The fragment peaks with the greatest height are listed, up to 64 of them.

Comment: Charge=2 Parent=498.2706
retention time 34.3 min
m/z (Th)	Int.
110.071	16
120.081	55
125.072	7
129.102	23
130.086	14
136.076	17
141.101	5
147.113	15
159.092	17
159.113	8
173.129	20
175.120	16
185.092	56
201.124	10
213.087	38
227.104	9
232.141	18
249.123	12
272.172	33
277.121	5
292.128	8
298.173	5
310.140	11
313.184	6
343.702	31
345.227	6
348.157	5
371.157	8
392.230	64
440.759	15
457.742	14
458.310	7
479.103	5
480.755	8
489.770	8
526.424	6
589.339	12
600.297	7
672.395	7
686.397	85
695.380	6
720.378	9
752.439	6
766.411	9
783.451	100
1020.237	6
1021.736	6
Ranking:
1) DPPPGFLPR [99%]
Molecular formula: C47H70N12O12; Calculated monoisotopic mass: 994.5236 Da; Precursor error: +3.0 ppm; Matched intensity: 61%; Bond coverage: 6 of 8; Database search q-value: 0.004; Measured neutral mass: 994.527 Da; Order not fixed by the main ion series: G5-L7
Annotation: 783.45 y7; 686.40 y6; 392.23 y7^2; 185.09 a2; 120.08 F immonium; 213.09 b2; 272.17 y2; 343.70 y6^2; 175.12 y1; 440.76 y8^2; 589.34 y5; 310.14 b3; 292.13 b3-H2O

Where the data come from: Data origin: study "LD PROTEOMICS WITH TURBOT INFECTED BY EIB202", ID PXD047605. The biological source of the sample is Scophthalmus maximus. Digested with trypsin. For these measurements the instrument was Q Exactive HF and fragmentation was done by HCD.